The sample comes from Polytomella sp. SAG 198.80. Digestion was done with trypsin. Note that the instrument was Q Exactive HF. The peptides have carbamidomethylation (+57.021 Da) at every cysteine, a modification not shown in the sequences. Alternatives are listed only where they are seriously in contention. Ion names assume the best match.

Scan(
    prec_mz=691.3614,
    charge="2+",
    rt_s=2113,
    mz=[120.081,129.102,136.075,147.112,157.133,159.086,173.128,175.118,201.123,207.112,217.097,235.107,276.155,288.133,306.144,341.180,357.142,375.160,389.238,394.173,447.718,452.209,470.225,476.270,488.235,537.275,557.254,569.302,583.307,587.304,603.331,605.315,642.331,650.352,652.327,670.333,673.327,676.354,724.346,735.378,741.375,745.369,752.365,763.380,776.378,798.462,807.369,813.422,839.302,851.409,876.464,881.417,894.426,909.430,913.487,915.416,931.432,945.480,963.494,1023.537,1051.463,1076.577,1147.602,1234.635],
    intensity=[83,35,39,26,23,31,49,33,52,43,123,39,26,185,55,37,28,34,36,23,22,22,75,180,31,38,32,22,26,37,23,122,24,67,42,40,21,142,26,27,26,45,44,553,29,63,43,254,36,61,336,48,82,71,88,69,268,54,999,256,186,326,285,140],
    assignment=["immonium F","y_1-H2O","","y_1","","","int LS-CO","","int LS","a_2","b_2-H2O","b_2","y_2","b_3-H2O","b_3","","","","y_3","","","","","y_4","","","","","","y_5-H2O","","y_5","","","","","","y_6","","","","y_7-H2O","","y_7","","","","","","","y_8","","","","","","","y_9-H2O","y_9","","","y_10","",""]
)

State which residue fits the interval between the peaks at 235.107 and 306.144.
Difference 71.037, in line with alanine (A) (residue mass 71.037).

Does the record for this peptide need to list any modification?
No reportable modification.

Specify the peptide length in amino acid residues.
It contains 13 residues.

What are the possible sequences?
FSALSLSAESLEK
How sure: 0.99

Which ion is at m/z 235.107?
m/z 235.107: b_2, the first 2 residues (FS), charge 1+.

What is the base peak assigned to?
Peak m/z 963.494 -> y_9: the last 9 residues (SLSAESLEK), charge 1+.

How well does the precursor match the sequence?
theoretical_mz=691.3641; error=-3.9 ppm.